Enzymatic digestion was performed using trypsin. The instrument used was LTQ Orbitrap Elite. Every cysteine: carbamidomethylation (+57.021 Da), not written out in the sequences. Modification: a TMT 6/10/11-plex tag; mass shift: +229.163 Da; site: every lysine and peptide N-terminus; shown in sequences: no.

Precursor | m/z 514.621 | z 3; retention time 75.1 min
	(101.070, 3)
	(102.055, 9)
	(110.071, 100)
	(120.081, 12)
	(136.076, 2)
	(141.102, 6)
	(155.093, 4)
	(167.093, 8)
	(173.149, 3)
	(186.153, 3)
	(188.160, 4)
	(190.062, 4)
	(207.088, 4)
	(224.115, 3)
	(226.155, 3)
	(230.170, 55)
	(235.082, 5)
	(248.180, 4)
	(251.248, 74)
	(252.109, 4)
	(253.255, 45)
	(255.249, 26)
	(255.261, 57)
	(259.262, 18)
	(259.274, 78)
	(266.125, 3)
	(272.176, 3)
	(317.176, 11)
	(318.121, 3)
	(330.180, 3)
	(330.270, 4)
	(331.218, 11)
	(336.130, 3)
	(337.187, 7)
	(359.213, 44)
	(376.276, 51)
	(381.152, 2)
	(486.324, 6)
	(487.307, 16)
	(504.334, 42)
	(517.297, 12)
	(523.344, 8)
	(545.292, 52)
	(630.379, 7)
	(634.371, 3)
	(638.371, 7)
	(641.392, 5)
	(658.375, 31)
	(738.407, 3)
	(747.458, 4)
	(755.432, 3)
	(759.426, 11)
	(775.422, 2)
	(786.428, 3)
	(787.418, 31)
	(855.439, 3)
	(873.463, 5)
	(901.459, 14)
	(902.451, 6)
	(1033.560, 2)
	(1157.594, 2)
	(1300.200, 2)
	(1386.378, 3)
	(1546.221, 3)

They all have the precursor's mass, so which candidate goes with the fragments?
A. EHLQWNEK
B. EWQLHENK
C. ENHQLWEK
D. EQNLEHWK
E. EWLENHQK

Answer: E
How many b and y ions does each candidate match? 2 for A, 4 for B, 2 for C, 2 for D and 9 for E.

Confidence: almost certain, 99%
Identified fragments:
110.071  immonium H
230.170  tag ion
545.292  b2
376.276  y1
359.213  b1
504.334  y2
787.418  b4
658.375  b3
487.307  y2-17
901.459  b5
517.297  a2
331.218  a1
759.426  a4
102.055  immonium E
630.379  a3
486.324  y2-18
641.392  y3
873.463  a5
252.109  internal-NH
755.432  y4
738.407  y4-17
266.125  internal-HQ
101.070  immonium Q
224.115  internal-NH-28
381.152  internal-ENH